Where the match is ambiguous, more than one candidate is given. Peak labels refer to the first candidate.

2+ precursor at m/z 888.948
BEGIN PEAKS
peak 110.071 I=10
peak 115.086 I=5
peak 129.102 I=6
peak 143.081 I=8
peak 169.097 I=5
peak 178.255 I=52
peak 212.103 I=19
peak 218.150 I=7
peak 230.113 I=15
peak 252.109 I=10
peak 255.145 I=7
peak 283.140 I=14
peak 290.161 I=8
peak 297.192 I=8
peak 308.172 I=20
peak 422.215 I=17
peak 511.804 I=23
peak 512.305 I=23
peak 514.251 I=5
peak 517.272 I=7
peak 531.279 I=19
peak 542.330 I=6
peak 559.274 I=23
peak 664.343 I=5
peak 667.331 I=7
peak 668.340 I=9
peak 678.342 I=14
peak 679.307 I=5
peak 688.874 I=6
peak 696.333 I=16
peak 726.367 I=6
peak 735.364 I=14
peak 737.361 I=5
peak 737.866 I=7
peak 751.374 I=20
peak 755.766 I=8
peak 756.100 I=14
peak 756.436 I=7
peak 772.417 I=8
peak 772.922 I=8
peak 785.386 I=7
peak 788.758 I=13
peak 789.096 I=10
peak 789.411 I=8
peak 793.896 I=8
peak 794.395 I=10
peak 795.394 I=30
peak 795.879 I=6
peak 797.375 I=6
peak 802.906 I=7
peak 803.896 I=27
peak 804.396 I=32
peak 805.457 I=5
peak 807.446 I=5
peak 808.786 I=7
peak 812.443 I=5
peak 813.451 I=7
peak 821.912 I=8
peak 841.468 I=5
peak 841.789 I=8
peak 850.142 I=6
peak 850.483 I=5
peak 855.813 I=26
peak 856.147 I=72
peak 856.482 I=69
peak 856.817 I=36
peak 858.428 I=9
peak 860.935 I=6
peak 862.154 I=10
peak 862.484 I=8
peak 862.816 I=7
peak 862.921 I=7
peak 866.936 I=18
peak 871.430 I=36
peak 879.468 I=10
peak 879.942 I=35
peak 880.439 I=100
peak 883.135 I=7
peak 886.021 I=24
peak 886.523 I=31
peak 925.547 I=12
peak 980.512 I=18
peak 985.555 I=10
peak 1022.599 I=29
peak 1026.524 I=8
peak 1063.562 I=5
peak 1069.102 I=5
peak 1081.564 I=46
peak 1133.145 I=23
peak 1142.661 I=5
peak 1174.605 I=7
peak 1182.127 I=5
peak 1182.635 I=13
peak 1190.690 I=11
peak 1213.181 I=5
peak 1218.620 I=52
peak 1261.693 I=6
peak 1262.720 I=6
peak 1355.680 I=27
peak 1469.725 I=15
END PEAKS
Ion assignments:
517.272 y5
664.343 y6
751.374 y7
879.468 y8
980.512 y9
1081.564 y10
1218.620 y11
1355.680 y12
678.342 y12^2
1469.725 y13
735.364 y13^2
803.896 y14^2
308.172 b3
422.215 b4
559.274 b5
696.333 b6
797.375 b7
1026.524 b9
802.906 b14^2
1063.562 y10-18
726.367 y13-18^2
290.161 b3-18
679.307 b6-17
793.896 b14-18^2
794.395 b14-17^2
531.279 a5
668.340 a6
879.942 prec-18^2
880.439 prec-17^2
110.071 imm H
804.396 y14^2 isotope
What it could be:
1. GLHNHHTTKSFSRTPG | 0.99
Mods: none
Elemental formula: C76H117N27O23
Calculated mass: 1775.8816 Da
Bonds covered: 11 of 15
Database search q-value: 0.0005
Measured neutral mass: 1775.881 Da

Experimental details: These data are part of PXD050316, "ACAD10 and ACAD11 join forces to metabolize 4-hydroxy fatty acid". The origin of the sample is Homo sapiens. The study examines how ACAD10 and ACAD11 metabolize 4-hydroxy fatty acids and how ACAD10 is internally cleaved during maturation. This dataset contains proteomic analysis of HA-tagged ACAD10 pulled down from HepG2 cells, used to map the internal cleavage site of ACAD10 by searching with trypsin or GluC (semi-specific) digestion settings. Sample conditions: material: cell lysate affinity pull-down; extract: anti-HA pull-down. Proteins were cut into peptides with Glu-C. The measurements used Orbitrap Fusion Lumos as the mass spectrometer and HCD for fragmentation.